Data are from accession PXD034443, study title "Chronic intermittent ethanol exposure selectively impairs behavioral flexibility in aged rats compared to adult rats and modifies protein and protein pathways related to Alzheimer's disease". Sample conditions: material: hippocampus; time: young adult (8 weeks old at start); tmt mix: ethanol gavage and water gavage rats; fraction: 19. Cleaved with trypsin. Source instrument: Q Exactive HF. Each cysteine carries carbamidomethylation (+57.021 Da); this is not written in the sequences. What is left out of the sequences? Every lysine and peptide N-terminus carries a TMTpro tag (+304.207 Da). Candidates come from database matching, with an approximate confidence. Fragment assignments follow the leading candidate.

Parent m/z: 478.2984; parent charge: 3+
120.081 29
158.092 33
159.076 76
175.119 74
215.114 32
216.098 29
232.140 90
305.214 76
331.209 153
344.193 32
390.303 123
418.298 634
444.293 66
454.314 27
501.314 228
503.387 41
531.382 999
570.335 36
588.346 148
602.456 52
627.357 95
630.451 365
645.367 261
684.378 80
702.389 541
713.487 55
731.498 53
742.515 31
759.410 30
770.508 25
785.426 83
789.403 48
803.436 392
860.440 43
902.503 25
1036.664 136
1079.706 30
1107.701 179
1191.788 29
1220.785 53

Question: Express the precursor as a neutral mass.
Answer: Result 1431.873 Da; calc: (m/z − 1.00728) × 3.

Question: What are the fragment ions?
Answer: {"175.12": "y1 +R", "232.14": "y2 +G", "331.21": "y3 +V", "444.29": "y4 +L", "501.31": "y5 +G", "588.35": "y6 +S", "645.37": "y7 +G", "702.39": "y8 +G", "803.44": "y9 +T", "902.50": "y10 +V", "418.30": "b1 +I", "531.38": "b2 +L", "630.45": "b3 +V", "731.50": "b4 +T", "158.09": "y1-NH3", "215.11": "y2-NH3", "570.34": "y6-H2O", "627.36": "y7-H2O", "684.38": "y8-H2O", "785.43": "y9-H2O", "713.49": "b4-H2O", "770.51": "b5-H2O", "390.30": "a1", "503.39": "a2", "602.46": "a3", "159.08": "internal TG", "216.10": "internal TGG", "305.21": "tag ion"}

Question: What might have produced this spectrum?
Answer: ILVTGGSGLVGR [0.99]

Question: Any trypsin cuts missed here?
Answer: None.